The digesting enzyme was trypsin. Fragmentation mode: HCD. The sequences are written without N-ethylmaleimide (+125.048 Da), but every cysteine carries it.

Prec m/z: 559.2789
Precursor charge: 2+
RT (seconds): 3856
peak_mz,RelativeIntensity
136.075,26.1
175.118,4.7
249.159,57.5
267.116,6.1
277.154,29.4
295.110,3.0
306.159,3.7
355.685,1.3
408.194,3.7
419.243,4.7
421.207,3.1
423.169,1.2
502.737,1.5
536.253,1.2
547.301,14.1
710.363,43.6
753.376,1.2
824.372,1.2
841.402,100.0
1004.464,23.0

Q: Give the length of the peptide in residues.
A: A total of 8 residues.

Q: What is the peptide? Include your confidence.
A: LYMYQLMR
Reliability: confident

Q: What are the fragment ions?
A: y1 +R 175.118 | y2 +M 306.159 | y3 +L 419.243 | y4 +Q 547.301 | y5 +Y 710.363 | y5²⁺ 355.685 | y6 +M 841.402 | y6²⁺ 421.207 | y7 +Y 1004.464 | y7²⁺ 502.737 | b2 +LY 277.154 | b3 +M 408.194 | y6-NH3 824.372 | a2 249.159 | YM-CO internal 267.116 | YM internal 295.110 | MYQ internal 423.169 | MYQL internal 536.253 | Y immonium 136.075

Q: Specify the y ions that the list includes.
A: y1, y2, y3, y4, y5, y6 and y7.

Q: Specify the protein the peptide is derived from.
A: BY PROTMAP: gi|472586288|gb|EMS23816.1| glycogen synthase kinase 3 beta [Rhodosporidium toruloides NP11] (FGENESH: predicted gene_12.171, A0A0K3CNT7, Rhodotorula toruloides), residues 275 to 282; number of other genes with the same peptide: 3.

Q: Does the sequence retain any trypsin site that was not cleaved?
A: None.